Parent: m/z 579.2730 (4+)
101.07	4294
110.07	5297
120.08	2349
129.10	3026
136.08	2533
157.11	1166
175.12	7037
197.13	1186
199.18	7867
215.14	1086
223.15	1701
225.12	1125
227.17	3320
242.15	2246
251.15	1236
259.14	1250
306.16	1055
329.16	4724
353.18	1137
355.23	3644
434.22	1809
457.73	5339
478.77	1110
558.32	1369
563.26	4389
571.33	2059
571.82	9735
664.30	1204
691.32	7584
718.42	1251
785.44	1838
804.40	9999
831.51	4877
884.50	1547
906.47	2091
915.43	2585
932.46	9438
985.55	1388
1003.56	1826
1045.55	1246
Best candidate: KIELFHYQDGAFHM[Oxidation]QYDR
Confidence in the match: 60%
Other candidates: other, 40%
Assigned peaks: y1 175.12, imm. H 110.07, y4-H2O 563.26, imm. Q 101.07, imm. Y 136.08, imm. F 120.08, y5-CH4SO 664.30, y1-H2O 157.11
Likely interfering peptide: LLQLQEQMR [z=2] - b2 227.17, y2 306.16, b3 355.23, y3 434.22, y5 691.32, y6 804.40, y7 932.46, y8 1045.55

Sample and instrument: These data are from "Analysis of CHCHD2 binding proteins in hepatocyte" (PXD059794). The sample was sourced from Mus musculus. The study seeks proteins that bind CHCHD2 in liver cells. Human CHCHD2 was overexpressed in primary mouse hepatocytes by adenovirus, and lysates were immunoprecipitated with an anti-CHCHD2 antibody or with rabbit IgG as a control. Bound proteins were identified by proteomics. Sample conditions: material: primary hepatocytes; genotype: overexpression of human CHCHD2 (adenovirus); extract: co-immunoprecipitation eluate. Digestion of the proteins employed trypsin. Data were collected on Q Exactive HF.